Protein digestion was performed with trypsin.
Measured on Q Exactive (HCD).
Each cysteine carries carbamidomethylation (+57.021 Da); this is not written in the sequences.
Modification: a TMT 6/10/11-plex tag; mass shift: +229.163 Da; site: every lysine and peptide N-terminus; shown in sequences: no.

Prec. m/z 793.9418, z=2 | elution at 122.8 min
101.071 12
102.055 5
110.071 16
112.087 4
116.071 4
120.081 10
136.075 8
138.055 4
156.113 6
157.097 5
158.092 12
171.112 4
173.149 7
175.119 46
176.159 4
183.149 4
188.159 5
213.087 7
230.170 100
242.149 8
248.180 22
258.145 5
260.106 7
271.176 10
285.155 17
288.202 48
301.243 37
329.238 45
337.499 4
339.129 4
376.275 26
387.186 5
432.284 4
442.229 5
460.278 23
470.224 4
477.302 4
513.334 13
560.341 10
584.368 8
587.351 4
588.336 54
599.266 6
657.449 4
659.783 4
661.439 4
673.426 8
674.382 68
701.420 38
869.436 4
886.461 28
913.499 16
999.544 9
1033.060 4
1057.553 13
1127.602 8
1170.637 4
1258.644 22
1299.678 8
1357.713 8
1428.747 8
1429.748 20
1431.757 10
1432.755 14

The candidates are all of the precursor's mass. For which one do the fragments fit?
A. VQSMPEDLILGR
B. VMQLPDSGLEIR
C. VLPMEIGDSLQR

B, peptide VMQLPDSGLEIR.

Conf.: very strong, 99%
Annotation: {"immonium Q": 101.071, "immonium E": 102.055, "immonium R-NH3": 112.087, "y1-NH3": 158.092, "int GL": 171.112, "y1": 175.119, "int PD": 213.087, "intact tag": 230.170, "int QL": 242.149, "int SGL": 258.145, "int MQ": 260.106, "y2-NH3": 271.176, "y2": 288.202, "a1": 301.243, "b1": 329.238, "int SGLE": 387.186, "a2": 432.284, "b2": 460.278, "int PDSGL": 470.224, "a3": 560.341, "y5": 587.351, "b3": 588.336, "int PDSGLE": 599.266, "a4": 673.426, "y6": 674.382, "b4": 701.420, "y8-NH3": 869.436, "y8": 886.461, "b6": 913.499, "y9": 999.544, "b8": 1057.553, "y10": 1127.602, "b9": 1170.637, "y11": 1258.644, "b10": 1299.678}